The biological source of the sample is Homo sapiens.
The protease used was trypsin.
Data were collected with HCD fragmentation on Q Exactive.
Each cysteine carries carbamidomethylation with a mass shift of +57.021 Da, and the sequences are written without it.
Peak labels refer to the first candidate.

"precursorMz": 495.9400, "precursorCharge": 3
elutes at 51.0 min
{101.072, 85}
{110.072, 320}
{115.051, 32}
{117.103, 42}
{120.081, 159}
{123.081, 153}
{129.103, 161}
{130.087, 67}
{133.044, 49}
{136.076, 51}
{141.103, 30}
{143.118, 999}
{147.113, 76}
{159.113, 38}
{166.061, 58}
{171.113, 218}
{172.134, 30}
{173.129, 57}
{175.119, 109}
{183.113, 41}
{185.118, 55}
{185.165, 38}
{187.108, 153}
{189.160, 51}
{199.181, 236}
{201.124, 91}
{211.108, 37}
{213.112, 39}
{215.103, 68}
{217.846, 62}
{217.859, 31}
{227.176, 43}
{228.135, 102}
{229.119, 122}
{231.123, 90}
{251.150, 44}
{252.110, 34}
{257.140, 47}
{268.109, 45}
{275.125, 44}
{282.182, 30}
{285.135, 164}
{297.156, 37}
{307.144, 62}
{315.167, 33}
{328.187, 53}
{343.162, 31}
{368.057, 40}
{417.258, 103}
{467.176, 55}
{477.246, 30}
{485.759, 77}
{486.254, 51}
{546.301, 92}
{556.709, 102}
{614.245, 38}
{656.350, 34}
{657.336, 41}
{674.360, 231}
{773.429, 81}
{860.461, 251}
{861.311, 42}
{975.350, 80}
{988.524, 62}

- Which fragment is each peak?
  101.072,immonium Q
143.118,a2+
171.113,b2+
175.119,y1+
297.156,int. VQS-H2O
315.167,int. VQS
328.187,int. LDV
343.162,int. DVQ
417.258,y2+
485.759,y7-H2O++
486.254,y7-NH3++
546.301,y3+
656.350,b11++
657.336,y4-NH3+
674.360,y4+
773.429,y5+
860.461,y6+
988.524,y7+

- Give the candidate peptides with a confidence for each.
  GILDVQSVQEK[GG]R, probability 99%
Probably mixed in: LIFHNSCFCCK [z=3] - y1+ 147.113, b2+ 227.176, y2+ 307.144, y3+ 467.176, y4+ 614.245, y6+ 861.311, y7+ 975.350